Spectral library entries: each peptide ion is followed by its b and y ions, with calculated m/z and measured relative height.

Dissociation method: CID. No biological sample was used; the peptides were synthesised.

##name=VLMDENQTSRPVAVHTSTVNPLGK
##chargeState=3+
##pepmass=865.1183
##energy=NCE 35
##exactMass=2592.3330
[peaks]
- 317.218 ... 1.0 = y3
- 344.200 ... 2.0 = b3
- 414.271 ... 11.0 = y4
- 458.759 ... 2.0 = y9(2+)
- 459.227 ... 3.0 = b4
- 527.288 ... 24.0 = y10(2+)
- 528.314 ... 13.0 = y5
- 576.822 ... 4.0 = y11(2+)
- 587.780 ... 5.0 = b10(2+)
- 588.270 ... 4.0 = b5
- 612.341 ... 7.0 = y12(2+)
- 627.382 ... 10.0 = y6
- 636.306 ... 2.0 = b11(2+)
- 661.875 ... 1.0 = y13(2+)
- 685.840 ... 9.0 = b12(2+)
- 702.313 ... 6.0 = b6
- 710.401 ... 20.0 = y14(2+)
- 721.359 ... 20.0 = b13(2+)
- 728.430 ... 11.0 = y7
- 770.893 ... 9.0 = b14(2+)
- 788.452 ... 50.0 = y15(2+)
- 815.462 ... 41.0 = y8
- 830.371 ... 14.0 = b7
- 831.968 ... 42.0 = y16(2+)
- 839.422 ... 52.0 = b15(2+)
- 882.492 ... 25.0 = y17(2+)
- 889.946 ... 24.0 = b16(2+)
- 916.510 ... 62.0 = y9
- 931.419 ... 4.0 = b8
- 933.462 ... 8.0 = b17(2+)
- 946.521 ... 10.0 = y18(2+)
- 983.986 ... 5.0 = b18(2+)
- 1003.543 ... 33.0 = y19(2+)
- 1018.451 ... 4.0 = b9
- 1033.520 ... 14.0 = b19(2+)
- 1053.569 ... 38.0 = y10
- 1068.064 ... 19.0 = y20(2+)
- 1090.542 ... 76.0 = b20(2+)
- 1125.577 ... 49.0 = y21(2+)
- 1152.637 ... 7.0 = y11
- 1174.552 ... 24.0 = b10
- 1191.098 ... 100.0 = y22(2+)
- 1195.610 ... 32.0 = b22(2+)
- 1223.674 ... 19.0 = y12
- 1322.743 ... 2.0 = y13
- 1370.673 ... 8.0 = b12
- 1419.795 ... 4.0 = y14
- 1441.710 ... 9.0 = b13
- 1540.779 ... 26.0 = b14
- 1677.838 ... 1.0 = b15

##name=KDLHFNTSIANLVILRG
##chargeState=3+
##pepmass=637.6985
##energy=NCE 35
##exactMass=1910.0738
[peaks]
- 232.140 ... 5.2 = y2
- 244.129 ... 3.4 = b2
- 345.224 ... 12.1 = y3
- 357.213 ... 1.7 = b3
- 378.195 ... 1.7 = b6(2+)
- 392.756 ... 3.4 = y7(2+)
- 428.719 ... 5.2 = b7(2+)
- 458.309 ... 51.7 = y4
- 472.235 ... 13.8 = b8(2+)
- 484.816 ... 3.4 = y9(2+)
- 494.272 ... 8.6 = b4
- 528.332 ... 6.9 = y10(2+)
- 528.777 ... 25.9 = b9(2+)
- 557.377 ... 91.3 = y5
- 564.296 ... 36.2 = b10(2+)
- 578.856 ... 12.1 = y11(2+)
- 621.317 ... 43.1 = b11(2+)
- 670.461 ... 17.2 = y6
- 677.859 ... 100.0 = b12(2+)
- 709.412 ... 5.2 = y13(2+)
- 727.394 ... 55.2 = b13(2+)
- 755.383 ... 5.2 = b6
- 777.941 ... 6.9 = y14(2+)
- 783.936 ... 20.7 = b14(2+)
- 784.504 ... 43.1 = y7
- 834.483 ... 10.3 = y15(2+)
- 840.478 ... 37.9 = b15(2+)
- 855.541 ... 25.9 = y8
- 856.431 ... 10.3 = b7
- 891.997 ... 29.3 = y16(2+)
- 918.528 ... 5.2 = b16(2+)
- 943.463 ... 3.4 = b8
- 968.625 ... 3.4 = y9
- 1055.657 ... 1.7 = y10
- 1056.547 ... 5.2 = b9
- 1127.584 ... 5.2 = b10

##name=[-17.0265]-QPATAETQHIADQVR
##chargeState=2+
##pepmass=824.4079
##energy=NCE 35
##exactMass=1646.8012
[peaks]
- 274.187 ... 4.0 = y2
- 280.129 ... 1.0 = b3
- 381.177 ... 14.0 = b4
- 402.246 ... 56.0 = y3
- 419.730 ... 4.0 = y7(2+)
- 452.214 ... 10.0 = b5
- 483.759 ... 2.0 = y8(2+)
- 517.273 ... 28.0 = y4
- 530.757 ... 2.0 = b10(2+)
- 534.283 ... 6.0 = y9(2+)
- 581.257 ... 13.0 = b6
- 588.310 ... 100.0 = y5
- 598.805 ... 6.0 = y10(2+)
- 623.789 ... 1.0 = b12(2+)
- 634.323 ... 9.0 = y11(2+)
- 682.304 ... 11.0 = b7
- 684.847 ... 24.0 = y12(2+)
- 701.394 ... 56.0 = y6
- 720.365 ... 21.0 = y13(2+)
- 737.352 ... 2.0 = b14(2+)
- 768.892 ... 1.0 = y14(2+)
- 810.363 ... 2.0 = b8
- 838.453 ... 82.0 = y7
- 947.422 ... 46.0 = b9
- 966.512 ... 27.0 = y8
- 1060.506 ... 53.0 = b10
- 1067.559 ... 60.0 = y9
- 1131.543 ... 24.0 = b11
- 1196.602 ... 33.0 = y10
- 1246.570 ... 49.0 = b12
- 1267.639 ... 11.0 = y11
- 1374.628 ... 7.0 = b13
- 1439.724 ... 1.0 = y13
- 1473.697 ... 14.0 = b14

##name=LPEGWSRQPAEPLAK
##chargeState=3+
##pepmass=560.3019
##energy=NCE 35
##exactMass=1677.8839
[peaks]
- 211.144 ... 5.0 = b2
- 340.187 ... 5.0 = b3
- 363.213 ... 5.0 = y7(2+)
- 413.714 ... 5.0 = b7(2+)
- 428.287 ... 10.0 = y4
- 477.743 ... 10.0 = b8(2+)
- 505.293 ... 5.0 = y9(2+)
- 548.809 ... 12.5 = y10(2+)
- 626.309 ... 7.5 = b11(2+)
- 641.849 ... 10.0 = y11(2+)
- 670.320 ... 55.0 = b6
- 725.419 ... 15.0 = y7
- 731.378 ... 7.5 = b13(2+)
- 734.881 ... 100.0 = y13(2+)
- 766.896 ... 5.0 = b14(2+)
- 783.407 ... 62.5 = y14(2+)

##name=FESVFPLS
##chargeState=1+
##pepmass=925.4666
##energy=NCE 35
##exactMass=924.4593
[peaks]
- 277.118 ... 10.6 = b2
- 316.187 ... 60.6 = y3
- 364.150 ... 4.3 = b3
- 463.255 ... 100.0 = y4
- 562.324 ... 2.1 = y5
- 610.287 ... 78.7 = b5
- 649.356 ... 14.9 = y6
- 707.340 ... 8.5 = b6
- 778.398 ... 4.3 = y7
- 820.424 ... 94.7 = b7

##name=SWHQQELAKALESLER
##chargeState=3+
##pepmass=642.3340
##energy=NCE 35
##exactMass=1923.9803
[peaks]
- 274.119 ... 8.2 = b2
- 304.162 ... 4.1 = y2
- 409.224 ... 2.0 = y7(2+)
- 411.178 ... 10.2 = b3
- 417.246 ... 4.1 = y3
- 455.214 ... 2.0 = b7(2+)
- 473.272 ... 14.3 = y8(2+)
- 504.278 ... 20.4 = y4
- 508.790 ... 6.1 = y9(2+)
- 539.236 ... 12.2 = b4
- 554.780 ... 6.1 = b9(2+)
- 565.332 ... 18.4 = y10(2+)
- 590.299 ... 24.5 = b10(2+)
- 633.320 ... 75.5 = y5
- 667.295 ... 4.1 = b5
- 693.883 ... 10.2 = y12(2+)
- 711.362 ... 12.2 = b12(2+)
- 746.404 ... 30.6 = y6
- 754.878 ... 6.1 = b13(2+)
- 757.912 ... 53.1 = y13(2+)
- 796.337 ... 10.2 = b6
- 811.420 ... 4.1 = b14(2+)
- 817.441 ... 40.8 = y7
- 826.442 ... 100.0 = y14(2+)
- 875.942 ... 8.2 = b15(2+)
- 909.421 ... 14.3 = b7
- 945.536 ... 8.2 = y8
- 980.458 ... 26.5 = b8
- 1016.573 ... 4.1 = y9

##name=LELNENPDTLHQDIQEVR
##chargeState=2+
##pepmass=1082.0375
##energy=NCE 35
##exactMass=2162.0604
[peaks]
- 403.230 ... 3.0 = y3
- 470.261 ... 2.0 = b4
- 531.289 ... 8.0 = y4
- 599.304 ... 5.0 = b5
- 644.373 ... 31.0 = y5
- 677.341 ... 1.0 = y11(2+)
- 713.346 ... 8.0 = b6
- 725.868 ... 13.0 = y12(2+)
- 759.400 ... 20.0 = y6
- 760.355 ... 5.0 = b13(2+)
- 782.889 ... 20.0 = y13(2+)
- 847.411 ... 7.0 = y14(2+)
- 880.926 ... 1.0 = b15(2+)
- 887.458 ... 37.0 = y7
- 904.432 ... 11.0 = y15(2+)
- 925.426 ... 7.0 = b8
- 960.974 ... 47.0 = y16(2+)
- 1024.517 ... 74.0 = y8
- 1025.495 ... 23.0 = y17(2+)
- 1026.474 ... 5.0 = b9
- 1137.601 ... 21.0 = y9
- 1139.558 ... 7.0 = b10
- 1238.649 ... 46.0 = y10
- 1276.617 ... 25.0 = b11
- 1353.676 ... 8.0 = y11
- 1404.675 ... 13.0 = b12
- 1450.729 ... 100.0 = y12
- 1519.702 ... 20.0 = b13
- 1564.771 ... 20.0 = y13
- 1632.786 ... 9.0 = b14
- 1693.814 ... 3.0 = y14
- 1760.845 ... 5.0 = b15
- 1807.857 ... 1.0 = y15
- 1889.888 ... 9.0 = b16
- 1988.956 ... 9.0 = b17

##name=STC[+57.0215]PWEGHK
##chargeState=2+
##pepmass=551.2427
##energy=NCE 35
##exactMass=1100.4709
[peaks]
- 189.087 ... 3.0 = b2
- 284.172 ... 2.0 = y2
- 341.193 ... 7.0 = y3
- 349.118 ... 5.0 = b3
- 377.188 ... 1.0 = y6(2+)
- 446.170 ... 2.0 = b4
- 457.203 ... 84.0 = y7(2+)
- 470.236 ... 6.0 = y4
- 478.190 ... 2.0 = b8(2+)
- 507.727 ... 7.0 = y8(2+)
- 632.250 ... 2.0 = b5
- 656.315 ... 4.0 = y5
- 753.368 ... 100.0 = y6
- 761.292 ... 4.0 = b6
- 913.398 ... 24.0 = y7
- 955.373 ... 8.0 = b8